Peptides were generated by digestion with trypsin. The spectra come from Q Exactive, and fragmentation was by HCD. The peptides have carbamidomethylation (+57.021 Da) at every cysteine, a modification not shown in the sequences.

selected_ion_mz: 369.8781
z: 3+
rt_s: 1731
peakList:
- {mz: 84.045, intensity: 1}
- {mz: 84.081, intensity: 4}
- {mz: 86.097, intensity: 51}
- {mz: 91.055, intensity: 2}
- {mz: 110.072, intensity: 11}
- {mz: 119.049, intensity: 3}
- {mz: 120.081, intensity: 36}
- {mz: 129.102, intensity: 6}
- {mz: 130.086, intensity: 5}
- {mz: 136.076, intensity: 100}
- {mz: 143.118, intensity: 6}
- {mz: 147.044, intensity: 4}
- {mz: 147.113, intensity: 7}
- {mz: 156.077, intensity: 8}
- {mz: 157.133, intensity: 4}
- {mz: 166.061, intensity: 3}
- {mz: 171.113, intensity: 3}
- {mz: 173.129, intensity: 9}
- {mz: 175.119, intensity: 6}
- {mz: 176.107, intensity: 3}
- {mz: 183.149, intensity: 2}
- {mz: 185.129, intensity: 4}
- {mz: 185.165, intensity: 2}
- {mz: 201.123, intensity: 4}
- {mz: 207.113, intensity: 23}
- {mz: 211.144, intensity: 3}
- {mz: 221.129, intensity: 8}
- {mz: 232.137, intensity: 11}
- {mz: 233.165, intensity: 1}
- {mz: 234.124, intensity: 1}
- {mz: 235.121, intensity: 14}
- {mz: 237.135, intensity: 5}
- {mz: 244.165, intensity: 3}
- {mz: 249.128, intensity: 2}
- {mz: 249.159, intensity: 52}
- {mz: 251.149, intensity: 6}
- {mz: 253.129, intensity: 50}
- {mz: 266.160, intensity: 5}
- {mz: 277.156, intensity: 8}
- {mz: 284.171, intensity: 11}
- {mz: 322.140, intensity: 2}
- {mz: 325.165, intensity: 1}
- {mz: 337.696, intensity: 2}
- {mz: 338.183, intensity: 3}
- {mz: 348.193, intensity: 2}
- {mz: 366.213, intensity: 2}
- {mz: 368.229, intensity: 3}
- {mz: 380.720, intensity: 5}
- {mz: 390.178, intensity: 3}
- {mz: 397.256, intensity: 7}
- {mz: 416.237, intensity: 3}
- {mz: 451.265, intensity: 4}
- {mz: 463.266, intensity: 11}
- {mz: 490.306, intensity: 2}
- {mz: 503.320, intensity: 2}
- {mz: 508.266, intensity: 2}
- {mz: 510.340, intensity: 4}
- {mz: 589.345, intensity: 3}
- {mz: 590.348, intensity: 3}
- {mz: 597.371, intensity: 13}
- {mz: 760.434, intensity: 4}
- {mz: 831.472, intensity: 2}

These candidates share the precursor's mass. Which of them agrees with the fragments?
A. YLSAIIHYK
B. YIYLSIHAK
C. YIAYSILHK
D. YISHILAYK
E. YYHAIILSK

It is C, YIAYSILHK.

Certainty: almost certain, 99%
Peak labels: 84.081 is imm K-NH3; 86.097 is imm L/I; 110.072 is imm H; 129.102 is y1-H2O; 130.086 is y1-NH3; 136.076 is imm Y; 147.113 is y1; 157.133 is internal IA-CO; 173.129 is internal SI-CO; 185.129 is internal IA; 201.123 is internal SI; 249.159 is a2; 251.149 is internal LH; 266.160 is y2-H2O; 277.156 is b2; 284.171 is y2; 322.140 is internal AYS; 348.193 is b3; 380.720 is y6 2+; 397.256 is y3; 416.237 is y7 2+; 451.265 is internal SILH; 510.340 is y4; 597.371 is y5; 760.434 is y6; 831.472 is y7